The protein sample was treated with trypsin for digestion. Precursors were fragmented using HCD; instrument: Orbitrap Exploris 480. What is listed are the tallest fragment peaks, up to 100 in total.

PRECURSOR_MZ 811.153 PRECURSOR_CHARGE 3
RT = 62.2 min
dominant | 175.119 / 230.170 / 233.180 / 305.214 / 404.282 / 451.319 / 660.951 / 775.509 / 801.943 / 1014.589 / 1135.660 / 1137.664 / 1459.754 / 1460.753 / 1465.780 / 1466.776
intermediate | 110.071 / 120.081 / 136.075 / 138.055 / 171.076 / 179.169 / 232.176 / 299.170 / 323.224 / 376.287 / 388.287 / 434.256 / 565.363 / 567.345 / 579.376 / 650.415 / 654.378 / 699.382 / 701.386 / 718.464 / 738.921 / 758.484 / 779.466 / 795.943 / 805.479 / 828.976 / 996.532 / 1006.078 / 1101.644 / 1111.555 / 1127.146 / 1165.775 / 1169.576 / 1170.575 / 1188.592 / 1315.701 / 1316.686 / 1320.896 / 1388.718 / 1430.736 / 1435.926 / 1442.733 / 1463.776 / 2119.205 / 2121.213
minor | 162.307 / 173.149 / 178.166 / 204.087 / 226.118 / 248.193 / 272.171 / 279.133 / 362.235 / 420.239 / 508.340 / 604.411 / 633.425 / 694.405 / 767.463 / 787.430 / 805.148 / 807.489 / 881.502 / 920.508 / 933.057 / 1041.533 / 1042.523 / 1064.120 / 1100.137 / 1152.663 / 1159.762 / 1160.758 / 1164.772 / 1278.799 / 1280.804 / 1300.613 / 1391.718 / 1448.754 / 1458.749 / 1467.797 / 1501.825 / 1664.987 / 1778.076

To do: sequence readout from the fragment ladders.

The precursor is at m/z 811.153, its charge is 3+, and its neutral mass is 2430.437 Da.

y ions in order from the C-terminus, measured from water plus a proton (19.018):
y1 175.119: +156.101 = R
y ion 775.509: +600.390 = a stretch of undetermined residues
y ion 1320.896: +545.387 = a gap (could be K(+304.21) + L/I, in either order)
y ion 1435.926: +115.030 = D
y ion 1664.987: +229.061 = a gap (could be D + N, in either order)
y ion 1778.076: +113.089 = L/I
From the last y ion to the intact peptide (MH+): 653.37 = a gap (could be W + Y, after taking off the terminal +304.21, in either order)

b fragments, read from the N-terminus, starting with one proton (1.007):
b1 404.282: +403.275 = V with the terminal +304.21
b2 567.345: +163.063 = Y
b3 654.378: +87.033 = S
b4 767.463: +113.085 = L/I
b5 881.502: +114.039 = N
b6 996.532: +115.030 = D
b7 1111.555: +115.023 = D

Together the steps give [+304.2071]-VYSLNDD[545.387 Da][600.390 Da]R, with each open stretch written as its mass. Leu and Ile weigh the same, so both are written L.

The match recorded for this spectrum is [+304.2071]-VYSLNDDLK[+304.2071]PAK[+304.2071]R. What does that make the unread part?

LK[+304.2071] accounts for the 545.387 gap (calc. 545.386).
PAK[+304.2071] accounts for the 600.390 gap (calc. 600.392).
Peptide mass: 2430.442 Da (calculated).

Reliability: very strong
Interpreted peaks: y1+ (175.12); y4+ (775.51); y5++ (604.41); y6+ (1320.90); y6++ (660.95); y7+ (1435.93); y7++ (718.46); y9+ (1664.99); y10+ (1778.08); y11++ (933.06); y12++ (1014.59); b1+ (404.28); b2+ (567.35); b3+ (654.38); b4+ (767.46); b5+ (881.50); b6+ (996.53); b7+ (1111.56); b9++ (828.98); y4-NH3+ (758.48); y12-NH3++ (1006.08); a1+ (376.29); precursor-H2O+++ (805.15); precursor-NH3+++ (805.48); Imm-Y (136.08); whole tag (305.21)